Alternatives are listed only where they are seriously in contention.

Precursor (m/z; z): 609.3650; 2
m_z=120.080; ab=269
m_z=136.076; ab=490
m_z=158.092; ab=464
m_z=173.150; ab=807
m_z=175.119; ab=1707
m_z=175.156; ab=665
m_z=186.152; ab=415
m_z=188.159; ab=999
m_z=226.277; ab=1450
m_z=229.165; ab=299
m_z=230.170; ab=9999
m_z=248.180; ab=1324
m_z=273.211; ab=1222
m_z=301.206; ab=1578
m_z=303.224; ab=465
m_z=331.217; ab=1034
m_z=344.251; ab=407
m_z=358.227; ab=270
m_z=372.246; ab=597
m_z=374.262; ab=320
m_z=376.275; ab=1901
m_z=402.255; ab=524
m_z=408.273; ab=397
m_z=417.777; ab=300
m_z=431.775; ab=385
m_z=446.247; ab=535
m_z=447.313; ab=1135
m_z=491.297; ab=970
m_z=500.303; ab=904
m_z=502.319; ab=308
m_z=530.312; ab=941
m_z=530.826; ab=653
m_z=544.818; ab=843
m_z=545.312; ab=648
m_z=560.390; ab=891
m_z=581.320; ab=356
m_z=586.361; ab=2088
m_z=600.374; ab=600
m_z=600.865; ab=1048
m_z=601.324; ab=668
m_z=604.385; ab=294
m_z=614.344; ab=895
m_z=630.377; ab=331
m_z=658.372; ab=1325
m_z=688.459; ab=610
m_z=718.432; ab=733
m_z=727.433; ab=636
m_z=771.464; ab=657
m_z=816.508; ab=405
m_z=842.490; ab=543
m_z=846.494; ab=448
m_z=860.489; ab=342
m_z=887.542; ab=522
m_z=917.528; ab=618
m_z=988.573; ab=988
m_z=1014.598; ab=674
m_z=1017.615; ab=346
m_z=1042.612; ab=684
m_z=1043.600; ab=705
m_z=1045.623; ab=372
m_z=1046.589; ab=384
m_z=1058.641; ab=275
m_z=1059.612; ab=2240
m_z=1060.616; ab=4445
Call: (tmt)-AANQLDK(tmt), probability 0.80; else (tmt)-AAQNLDK(tmt), probability 0.15
Two adjacent residues could be the other way round.
Peak assignments (best match):
m_z=120.080; ab=269; assignment=unknown
m_z=136.076; ab=490; assignment=unknown
m_z=158.092; ab=464; assignment=unknown
m_z=173.150; ab=807; assignment=unknown
m_z=175.119; ab=1707; assignment=unknown
m_z=175.156; ab=665; assignment=unknown
m_z=186.152; ab=415; assignment=unknown
m_z=188.159; ab=999; assignment=unknown
m_z=226.277; ab=1450; assignment=unknown
m_z=229.165; ab=299; assignment=unknown
m_z=230.170; ab=9999; assignment=tag ion
m_z=248.180; ab=1324; assignment=unknown
m_z=273.211; ab=1222; assignment=a1
m_z=301.206; ab=1578; assignment=b1
m_z=303.224; ab=465; assignment=unknown
m_z=331.217; ab=1034; assignment=unknown
m_z=344.251; ab=407; assignment=a2
m_z=358.227; ab=270; assignment=unknown
m_z=372.246; ab=597; assignment=b2
m_z=374.262; ab=320; assignment=unknown
m_z=376.275; ab=1901; assignment=y1
m_z=402.255; ab=524; assignment=unknown
m_z=408.273; ab=397; assignment=unknown
m_z=417.777; ab=300; assignment=unknown
m_z=431.775; ab=385; assignment=unknown
m_z=446.247; ab=535; assignment=unknown
m_z=447.313; ab=1135; assignment=unknown
m_z=491.297; ab=970; assignment=y2
m_z=500.303; ab=904; assignment=unknown
m_z=502.319; ab=308; assignment=unknown
m_z=530.312; ab=941; assignment=unknown
m_z=530.826; ab=653; assignment=unknown
m_z=544.818; ab=843; assignment=unknown
m_z=545.312; ab=648; assignment=unknown
m_z=560.390; ab=891; assignment=unknown
m_z=581.320; ab=356; assignment=unknown
m_z=586.361; ab=2088; assignment=unknown
m_z=600.374; ab=600; assignment=unknown
m_z=600.865; ab=1048; assignment=precursor-NH3^2
m_z=601.324; ab=668; assignment=unknown
m_z=604.385; ab=294; assignment=y3
m_z=614.344; ab=895; assignment=b4
m_z=630.377; ab=331; assignment=unknown
m_z=658.372; ab=1325; assignment=unknown
m_z=688.459; ab=610; assignment=unknown
m_z=718.432; ab=733; assignment=unknown
m_z=727.433; ab=636; assignment=b5
m_z=771.464; ab=657; assignment=unknown
m_z=816.508; ab=405; assignment=unknown
m_z=842.490; ab=543; assignment=unknown
m_z=846.494; ab=448; assignment=y5
m_z=860.489; ab=342; assignment=unknown
m_z=887.542; ab=522; assignment=unknown
m_z=917.528; ab=618; assignment=y6
m_z=988.573; ab=988; assignment=unknown
m_z=1014.598; ab=674; assignment=unknown
m_z=1017.615; ab=346; assignment=unknown
m_z=1042.612; ab=684; assignment=unknown
m_z=1043.600; ab=705; assignment=unknown
m_z=1045.623; ab=372; assignment=unknown
m_z=1046.589; ab=384; assignment=unknown
m_z=1058.641; ab=275; assignment=unknown
m_z=1059.612; ab=2240; assignment=unknown
m_z=1060.616; ab=4445; assignment=unknown

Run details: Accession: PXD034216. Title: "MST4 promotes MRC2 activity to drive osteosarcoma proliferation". Sample species: Homo sapiens. Experimental condition: strain: SaOS-2; material: osteosarcoma cells; tmt mix: MST4 overexpression and empty vector control, three replicates each. Proteins were subjected to digestion with trypsin. Run on Orbitrap Fusion, fragmented with HCD.